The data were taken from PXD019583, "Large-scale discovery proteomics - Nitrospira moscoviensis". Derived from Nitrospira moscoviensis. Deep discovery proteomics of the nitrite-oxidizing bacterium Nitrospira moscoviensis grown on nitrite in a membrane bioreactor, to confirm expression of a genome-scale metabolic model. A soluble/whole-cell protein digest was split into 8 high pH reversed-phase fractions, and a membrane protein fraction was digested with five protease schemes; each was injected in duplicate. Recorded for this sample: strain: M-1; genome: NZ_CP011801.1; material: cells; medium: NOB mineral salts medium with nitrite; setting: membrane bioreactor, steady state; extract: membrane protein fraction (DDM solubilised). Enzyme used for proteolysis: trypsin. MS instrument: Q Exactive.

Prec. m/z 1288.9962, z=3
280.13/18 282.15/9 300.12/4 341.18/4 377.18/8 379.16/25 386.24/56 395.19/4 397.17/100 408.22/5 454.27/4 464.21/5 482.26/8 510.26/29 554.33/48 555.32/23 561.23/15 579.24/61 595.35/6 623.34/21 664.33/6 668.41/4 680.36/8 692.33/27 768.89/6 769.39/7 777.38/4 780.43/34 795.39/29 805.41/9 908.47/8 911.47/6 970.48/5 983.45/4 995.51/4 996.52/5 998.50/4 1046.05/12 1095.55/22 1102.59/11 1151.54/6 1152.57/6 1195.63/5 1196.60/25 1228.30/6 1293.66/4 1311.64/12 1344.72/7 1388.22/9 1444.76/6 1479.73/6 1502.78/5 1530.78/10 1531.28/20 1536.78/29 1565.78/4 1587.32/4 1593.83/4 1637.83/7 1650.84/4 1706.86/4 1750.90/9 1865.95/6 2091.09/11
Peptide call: (pyro)-QAPPSDLLGDLSGLQADLPKDLTPKDTPSMPEPAPAAK (firm, 99%)
Mods: cyclisation to pyroglutamate on the N-terminus; Explained intensity: 79%; From protein: LysM domain-containing protein (NITMOv2_2298, A0A0K2GCW8); Position in protein: 131-168; Measured neutral mass: 3863.967 Da; Order not fixed by the main ion series: Q1-A2, S5-D6, G9-D10, G13-Q15, A16-D17, P19-K20, P24-K25, P31-E32, P33-A34, P35-K38
Peak annotations:
280.13/18 [b3] 282.15/9 [internal PPS] 300.12/4 [internal PSD] 341.18/4 [internal PKD] 377.18/8 [b4] 379.16/25 [?] 386.24/56 [y4] 395.19/4 [internal PEPA] 397.17/100 [internal PPSD] 408.22/5 [internal PAPAA] 454.27/4 [internal DLPK] 464.21/5 [?] 482.26/8 [?] 510.26/29 [internal PPSDL] 554.33/48 [y6] 555.32/23 [?] 561.23/15 [b6-H2O] 579.24/61 [b6] 595.35/6 [?] 623.34/21 [internal PPSDLL] 664.33/6 [a7] 668.41/4 [?] 680.36/8 [?] 692.33/27 [b7] 768.89/6 [y15^2] 769.39/7 [y15^2 iso1] 777.38/4 [?] 780.43/34 [y8] 795.39/29 [?] 805.41/9 [b8] 908.47/8 [?] 911.47/6 [y9] 970.48/5 [?] 983.45/4 [?] 995.51/4 [?] 996.52/5 [?] 998.50/4 [y10] 1046.05/12 [y20^2] 1095.55/22 [y11] 1102.59/11 [y21^2] 1151.54/6 [?] 1152.57/6 [?] 1195.63/5 [y23^2] 1196.60/25 [y12] 1228.30/6 [y36^3] 1293.66/4 [?] 1311.64/12 [y13] 1344.72/7 [y26^2] 1388.22/9 [y27^2] 1444.76/6 [y28^2] 1479.73/6 [?] 1502.78/5 [?] 1530.78/10 [y30^2] 1531.28/20 [y30^2 iso1] 1536.78/29 [y15] 1565.78/4 [?] 1587.32/4 [y31^2] 1593.83/4 [?] 1637.83/7 [y16] 1650.84/4 [?] 1706.86/4 [?] 1750.90/9 [y17] 1865.95/6 [y18] 2091.09/11 [y20]